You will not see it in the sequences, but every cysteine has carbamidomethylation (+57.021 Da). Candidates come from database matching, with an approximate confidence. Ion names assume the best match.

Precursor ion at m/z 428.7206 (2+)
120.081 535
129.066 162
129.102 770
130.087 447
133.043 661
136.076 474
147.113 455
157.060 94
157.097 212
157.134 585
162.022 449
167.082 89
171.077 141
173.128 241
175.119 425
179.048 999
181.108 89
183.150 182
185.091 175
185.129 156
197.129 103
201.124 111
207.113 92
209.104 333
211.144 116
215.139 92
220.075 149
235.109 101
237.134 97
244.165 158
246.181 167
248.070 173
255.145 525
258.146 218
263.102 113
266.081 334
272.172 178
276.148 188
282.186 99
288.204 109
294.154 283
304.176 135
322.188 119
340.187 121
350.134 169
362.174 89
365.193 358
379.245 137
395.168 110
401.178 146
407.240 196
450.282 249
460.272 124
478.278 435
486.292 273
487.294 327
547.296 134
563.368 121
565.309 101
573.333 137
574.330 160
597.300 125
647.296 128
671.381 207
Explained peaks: 179.048 -> y1, 133.043 -> imm. C(cam), 478.278 -> b5, 266.081 -> y2, 450.282 -> a5, 407.240 -> b4, 248.070 -> y2-H2O, 379.245 -> a4, 460.272 -> b5-H2O
Plausible peptides:
- LGVHALSC 65%

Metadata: The origin of the sample is Mus musculus. Sample conditions: material: prostate; treatment: untreated; time: 8 weeks. Protein cleavage by trypsin. The fragmentation method was HCD, and the measurements were made on Q Exactive.